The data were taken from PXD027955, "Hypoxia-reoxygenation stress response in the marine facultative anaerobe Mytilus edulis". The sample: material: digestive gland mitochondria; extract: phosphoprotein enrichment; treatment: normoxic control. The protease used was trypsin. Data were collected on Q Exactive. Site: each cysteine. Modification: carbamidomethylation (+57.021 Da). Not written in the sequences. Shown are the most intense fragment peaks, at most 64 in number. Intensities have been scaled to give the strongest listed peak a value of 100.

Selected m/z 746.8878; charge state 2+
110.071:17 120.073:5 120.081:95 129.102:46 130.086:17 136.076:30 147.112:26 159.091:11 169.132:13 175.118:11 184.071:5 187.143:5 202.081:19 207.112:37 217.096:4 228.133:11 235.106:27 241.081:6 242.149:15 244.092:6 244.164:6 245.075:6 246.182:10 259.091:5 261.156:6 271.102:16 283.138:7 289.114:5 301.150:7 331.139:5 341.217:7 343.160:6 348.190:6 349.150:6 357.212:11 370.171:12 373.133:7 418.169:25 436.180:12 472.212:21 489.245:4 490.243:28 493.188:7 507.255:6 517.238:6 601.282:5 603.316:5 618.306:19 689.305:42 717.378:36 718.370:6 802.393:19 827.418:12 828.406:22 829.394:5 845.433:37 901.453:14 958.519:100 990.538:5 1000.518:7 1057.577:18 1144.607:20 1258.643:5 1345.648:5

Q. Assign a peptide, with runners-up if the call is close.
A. FSNSVIQVQDEVK
Probability correct: 99%

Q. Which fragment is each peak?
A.
- 147.112: y1
- 246.182: y2
- 490.243: y4
- 618.306: y5
- 717.378: y6
- 845.433: y7
- 958.519: y8
- 1057.577: y9
- 1144.607: y10
- 1258.643: y11
- 235.106: b2
- 349.150: b3
- 436.180: b4
- 129.102: y1-H2O
- 130.086: y1-NH3
- 357.212: y3-H2O
- 601.282: y5-NH3
- 827.418: y7-H2O
- 828.406: y7-NH3
- 217.096: b2-H2O
- 331.139: b3-H2O
- 418.169: b4-H2O
- 517.238: b5-H2O
- 207.112: a2
- 184.071: int SN-H2O
- 202.081: int SN
- 228.133: int QV
- 242.149: int IQ
- 244.092: int QD
- 245.075: int DE
- 271.102: int SNS-H2O
- 283.138: int NSV-H2O
- 289.114: int SNS
- 301.150: int NSV
- 341.217: int VIQ
- 343.160: int VQD
- 373.133: int QDE
- 120.081: F immonium